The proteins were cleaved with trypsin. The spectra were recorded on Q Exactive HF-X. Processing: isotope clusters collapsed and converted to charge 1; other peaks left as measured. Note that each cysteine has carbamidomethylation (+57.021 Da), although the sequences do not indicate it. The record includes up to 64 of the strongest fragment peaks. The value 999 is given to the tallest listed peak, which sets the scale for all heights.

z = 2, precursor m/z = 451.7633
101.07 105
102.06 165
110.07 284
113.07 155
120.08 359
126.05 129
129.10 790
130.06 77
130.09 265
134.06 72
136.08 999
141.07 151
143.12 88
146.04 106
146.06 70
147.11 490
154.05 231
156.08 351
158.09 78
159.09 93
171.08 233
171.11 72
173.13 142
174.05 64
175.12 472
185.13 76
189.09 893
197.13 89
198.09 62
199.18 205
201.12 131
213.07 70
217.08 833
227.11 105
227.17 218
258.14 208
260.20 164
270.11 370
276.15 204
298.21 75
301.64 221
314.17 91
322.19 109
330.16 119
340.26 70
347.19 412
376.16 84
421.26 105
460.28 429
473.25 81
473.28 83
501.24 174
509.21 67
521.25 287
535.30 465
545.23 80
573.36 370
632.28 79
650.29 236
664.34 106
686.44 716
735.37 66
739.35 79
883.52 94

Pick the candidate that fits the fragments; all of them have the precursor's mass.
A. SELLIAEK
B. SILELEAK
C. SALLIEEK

Answer: A (SELLIAEK). b and y ion matches: 8 for A, 4 for B and 2 for C.

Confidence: 0.99
Fragment matches:
a2	189.09
b2	217.08
y1-H2O	129.10
y6	686.44
y1	147.11
y4	460.28
y3	347.19
y5	573.36
y1-NH3	130.09
y2-H2O	258.14
y2	276.15
imm. E	102.06
b3	330.16
internal-IAE	314.17
internal-LIA	298.21
internal-LLI	340.26